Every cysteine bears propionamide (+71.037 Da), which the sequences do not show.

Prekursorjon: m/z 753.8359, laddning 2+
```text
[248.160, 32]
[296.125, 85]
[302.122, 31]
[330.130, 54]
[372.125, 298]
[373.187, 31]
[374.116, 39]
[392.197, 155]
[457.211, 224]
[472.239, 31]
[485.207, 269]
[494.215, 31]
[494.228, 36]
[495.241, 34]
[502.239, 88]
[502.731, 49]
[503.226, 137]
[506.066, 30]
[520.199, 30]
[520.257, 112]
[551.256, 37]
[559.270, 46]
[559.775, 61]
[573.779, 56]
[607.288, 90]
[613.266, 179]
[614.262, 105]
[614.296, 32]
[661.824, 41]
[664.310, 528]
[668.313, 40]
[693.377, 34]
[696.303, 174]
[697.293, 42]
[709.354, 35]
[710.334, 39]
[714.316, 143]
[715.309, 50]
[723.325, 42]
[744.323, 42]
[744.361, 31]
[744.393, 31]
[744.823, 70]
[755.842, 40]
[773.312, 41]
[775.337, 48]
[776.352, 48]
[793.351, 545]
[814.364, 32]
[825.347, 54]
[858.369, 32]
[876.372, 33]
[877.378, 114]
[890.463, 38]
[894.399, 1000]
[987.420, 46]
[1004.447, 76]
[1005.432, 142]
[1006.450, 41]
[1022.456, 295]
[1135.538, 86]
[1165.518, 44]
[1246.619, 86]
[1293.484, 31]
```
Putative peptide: (pyro)-QEMLQTEGSQCAK
Estimated probability: 0.99
Mods: cyclisation to pyroglutamate on the N-terminus | Formula: C60H99N17O24S2 | Mass error: +5.5 ppm | Cleavages seen: 8 of 12 | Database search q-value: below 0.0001 | Protein: V-type proton ATPase subunit H (ATP6V1H, Q9UI12) | Protein positions: 63-75 | Neutral mass: 1505.657 Da | Residues whose order the peaks leave open: Q1-M3, C11-K13
Fragment annotation:
392.197: y3
520.257: y4
607.288: y5
664.310: y6
793.351: y7
894.399: y8
1022.456: y9
1135.538: y10
372.125: b3
485.207: b4
613.266: b5
714.316: b6
503.226: y4-NH3
775.337: y7-H2O
877.378: y8-NH3
1004.447: y9-H2O
1005.432: y9-NH3
502.731: y9-H2O++
559.270: y10-H2O++
696.303: b6-H2O
697.293: b6-NH3
825.347: b7-H2O
457.211: a4
744.823: parent-H2O++
472.239: int(LQTE)
559.775: y10-H2O++ isotope

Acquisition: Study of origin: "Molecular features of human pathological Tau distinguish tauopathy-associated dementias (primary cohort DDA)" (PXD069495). The sample was prepared from Homo sapiens. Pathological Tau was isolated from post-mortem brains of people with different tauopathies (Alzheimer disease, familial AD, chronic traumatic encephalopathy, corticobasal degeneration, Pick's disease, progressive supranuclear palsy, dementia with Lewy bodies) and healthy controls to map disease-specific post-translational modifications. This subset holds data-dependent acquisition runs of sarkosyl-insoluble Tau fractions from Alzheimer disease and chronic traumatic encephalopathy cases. The sample: material: cerebral cortex; clinical group: chronic traumatic encephalopathy; extract: sarkosyl-insoluble fraction. Digest: trypsin. Mass spectrometer used: timsTOF Pro.